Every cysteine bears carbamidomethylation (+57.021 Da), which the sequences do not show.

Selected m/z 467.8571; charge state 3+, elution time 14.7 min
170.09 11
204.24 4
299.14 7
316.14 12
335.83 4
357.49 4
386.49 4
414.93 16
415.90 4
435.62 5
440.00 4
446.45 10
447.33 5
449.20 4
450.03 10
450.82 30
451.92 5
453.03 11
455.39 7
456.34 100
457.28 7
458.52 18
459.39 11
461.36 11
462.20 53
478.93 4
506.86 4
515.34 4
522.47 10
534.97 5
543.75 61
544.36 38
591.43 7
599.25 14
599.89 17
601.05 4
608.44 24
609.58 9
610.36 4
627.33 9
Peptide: WEGEGEEDHEGK, 99%
Molecular formula: C58H80N16O25
Monoisotopic mass: 1400.5481 Da
Precursor mass error: +1.0 ppm
Cleavages seen: 5 of 11
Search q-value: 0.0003
Neutral mass: 1400.549 Da
Identified fragments:
y10 2+: 543.75
prec-H2O 3+: 462.20
y8 2+: 450.82
y11 2+: 608.44
b10 2+: 599.89
b2: 316.14
y9 2+: 515.34
y2: 204.24

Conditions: Synthetic tryptic peptide pools, 1 h LC gradient, Orbitrap Fusion Lumos, DDA with HCD, ion trap CID, ETD fragmentation methods. Sample conditions: run type: standard; material: synthetic tryptic peptide pool. The method of fragmentation was CID. Fragment m/z values are accurate only to about 0.5. Sample: chemically synthesised peptides.